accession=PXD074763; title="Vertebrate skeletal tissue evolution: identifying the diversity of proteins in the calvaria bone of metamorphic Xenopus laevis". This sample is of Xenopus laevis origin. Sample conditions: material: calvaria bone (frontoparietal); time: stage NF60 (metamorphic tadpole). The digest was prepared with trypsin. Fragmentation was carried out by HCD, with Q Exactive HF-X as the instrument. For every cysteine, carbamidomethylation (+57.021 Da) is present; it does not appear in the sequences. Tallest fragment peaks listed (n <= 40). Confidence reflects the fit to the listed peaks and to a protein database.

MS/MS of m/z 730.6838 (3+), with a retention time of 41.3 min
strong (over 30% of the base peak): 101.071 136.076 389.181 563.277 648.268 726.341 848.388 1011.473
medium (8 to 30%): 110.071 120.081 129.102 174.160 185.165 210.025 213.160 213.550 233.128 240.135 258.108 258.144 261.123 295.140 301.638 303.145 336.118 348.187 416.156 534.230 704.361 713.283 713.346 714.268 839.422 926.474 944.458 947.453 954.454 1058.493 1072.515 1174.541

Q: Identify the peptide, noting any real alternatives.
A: VLQESFPSQYGDLYSQNSK, probability 0.99

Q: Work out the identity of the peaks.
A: 101.071: imm. Q, 120.081: imm. F, 129.102: y1-H2O, 136.076: imm. Y, 185.165: a2, 213.160: b2, 336.118: int YGD, 348.187: y3, 563.277: y5, 704.361: b6, 726.341: y6, 839.422: y7, 954.454: y8, 1011.473: y9, 1174.541: y10

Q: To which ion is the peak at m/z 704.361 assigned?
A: m/z 704.361 represents b6, namely the first 6 residues (VLQESF), charge 1+.

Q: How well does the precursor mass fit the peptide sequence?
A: Compared with the calculated m/z (730.6832), the error amounts to +0.9 ppm.

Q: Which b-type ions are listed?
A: b2 and b6.